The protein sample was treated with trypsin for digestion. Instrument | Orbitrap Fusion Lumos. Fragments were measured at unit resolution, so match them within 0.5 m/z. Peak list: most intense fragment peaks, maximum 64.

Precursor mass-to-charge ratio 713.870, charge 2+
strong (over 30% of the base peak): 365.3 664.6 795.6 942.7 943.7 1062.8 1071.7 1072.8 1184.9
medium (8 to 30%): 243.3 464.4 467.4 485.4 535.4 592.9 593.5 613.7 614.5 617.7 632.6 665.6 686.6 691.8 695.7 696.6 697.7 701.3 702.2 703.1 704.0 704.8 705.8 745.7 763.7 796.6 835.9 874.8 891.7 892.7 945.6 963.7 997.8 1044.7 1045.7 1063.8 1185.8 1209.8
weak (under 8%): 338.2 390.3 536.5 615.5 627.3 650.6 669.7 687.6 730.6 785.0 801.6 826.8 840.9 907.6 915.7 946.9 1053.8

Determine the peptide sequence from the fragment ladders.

A precursor at m/z 713.870 with charge 2+ means a neutral mass of 1425.725 Da.

Start at 19.018 (water plus a proton) and follow the y series from the C-terminus:
y(n) 365.3: +346.3 = a gap, not read here
y(n) 464.4: +99.1 = V
y(n) 535.4: +71.0 = A
y(n) 664.6: +129.2 = E
y(n) 795.6: +131.0 = M
y(n) 942.7: +147.1 = F
y(n) 1071.7: +129.0 = E
y(n) 1184.9: +113.2 = L/I
MH+ exceeds the last y ion by 241.8, corresponding to a gap that could be E + L/I, or K/Q + N

Here is the b series, read from the N-terminus and starting from a proton (1.007):
b2 243.3: +242.3 = a gap that could be E + L/I, or K/Q + N
b4 485.4: +242.1 = a gap that could be E + L/I, or K/Q + N
b5 632.6: +147.2 = F
b6 763.7: +131.1 = M
b8 963.7: +200.0 = a gap that could be A + E, or C + P, or L/I + S, or T + V
b9 1062.8: +99.1 = V
b10 1209.8: +147.0 = F
Going from the last b ion to the whole peptide (MH+ minus water): 198.9 = a gap that could be A + K/Q

Reading, N- to C-terminus: <242.3>LEFMEAVF<198.9> (unresolved stretches are given as masses). I and L are not distinguished.

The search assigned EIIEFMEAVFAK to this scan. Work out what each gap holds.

Gap 242.3 -> EI (242.127)
Gap 198.9 -> AK (199.132)
Its calculated mass is 1425.721 Da, and the precursor gives 1425.725.

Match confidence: secure, 99%
Peak assignments: 365.3 (y3); 464.4 (y4); 535.4 (y5); 664.6 (y6); 795.6 (y7); 942.7 (y8); 1071.7 (y9); 1184.9 (y10); 243.3 (b2); 485.4 (b4); 632.6 (b5); 763.7 (b6); 963.7 (b8); 1062.8 (b9); 1209.8 (b10); 1053.8 (y9-H2O); 467.4 (b4-H2O); 614.5 (b5-H2O); 745.7 (b6-H2O); 945.6 (b8-H2O); 1044.7 (b9-H2O); 665.6 (y6 13C); 796.6 (y7 13C); 943.7 (y8 13C); 1045.7 (b9-H2O 13C); 1063.8 (b9 13C); 1072.8 (y9 13C); 1185.8 (y10 13C)